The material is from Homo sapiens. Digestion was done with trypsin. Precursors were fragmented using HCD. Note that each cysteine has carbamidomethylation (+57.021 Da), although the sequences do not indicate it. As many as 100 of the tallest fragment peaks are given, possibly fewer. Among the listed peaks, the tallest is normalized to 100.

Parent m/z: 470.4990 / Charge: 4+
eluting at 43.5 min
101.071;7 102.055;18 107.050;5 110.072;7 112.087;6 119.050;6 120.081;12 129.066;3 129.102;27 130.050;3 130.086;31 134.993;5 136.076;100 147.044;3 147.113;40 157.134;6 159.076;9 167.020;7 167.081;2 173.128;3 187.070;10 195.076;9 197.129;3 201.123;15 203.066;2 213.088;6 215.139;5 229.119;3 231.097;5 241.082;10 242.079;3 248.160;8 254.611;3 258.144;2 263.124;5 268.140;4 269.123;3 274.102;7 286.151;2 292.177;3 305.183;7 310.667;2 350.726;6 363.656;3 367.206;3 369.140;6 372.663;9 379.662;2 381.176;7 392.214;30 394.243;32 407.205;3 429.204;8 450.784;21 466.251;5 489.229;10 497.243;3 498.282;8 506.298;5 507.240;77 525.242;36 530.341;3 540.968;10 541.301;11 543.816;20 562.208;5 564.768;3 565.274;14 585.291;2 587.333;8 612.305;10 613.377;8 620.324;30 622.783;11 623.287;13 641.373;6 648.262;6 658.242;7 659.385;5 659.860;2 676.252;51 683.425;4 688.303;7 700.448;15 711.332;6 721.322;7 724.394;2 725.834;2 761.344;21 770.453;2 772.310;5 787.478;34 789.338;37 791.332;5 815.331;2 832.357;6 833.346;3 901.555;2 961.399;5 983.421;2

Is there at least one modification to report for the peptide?
No, there is none to report.

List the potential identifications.
1. EEQRYSGELSGIRAGVK, confident

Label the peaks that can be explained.
ion	m/z
immonium Y	136.076
y1	147.113
b4-H2O	525.242
y8	787.478
y8 2+	394.243
y1-NH3	130.086
y1-H2O	129.102
y9 2+	450.784
y11 2+	543.816
a1	102.055
int(LS)	201.123
y7	700.448
y15 3+ iso1	541.301
b2-H2O	241.082
y15 3+	540.968
int(GE)	187.070
int(GE-CO)	159.076
y12 2+	587.333
y14 3+	498.282
b5-H2O	688.303
immonium Q	101.071
int(SGE)	274.102
immonium R-NH3	112.087
y7 2+	350.726
b3-H2O	369.140
b7-H2O	832.357
b8-H2O	961.399
a2	231.097
y10-H2O 2+	506.298
b4-H2O 2+	263.124
y7-NH3	683.425
int(RYS)	407.205
int(LS-CO)	173.128
b7-NH3	833.346
int(AG)	129.066
y5	530.341
int(LSG)	258.144
y13-H2O 2+	659.860
y8-NH3	770.453

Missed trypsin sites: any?
2 found, after R4 and R13.

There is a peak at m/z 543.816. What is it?
m/z: 543.816 | Ion: y11 2+ | Description: the last 11 residues (GELSGIRAGVK), charge 2+

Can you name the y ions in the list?
y1, y5, y7, y8, y9, y11, y12, y14 and y15.

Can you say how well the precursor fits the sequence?
The theoretical m/z is 470.4972, which gives an error of +3.9 ppm.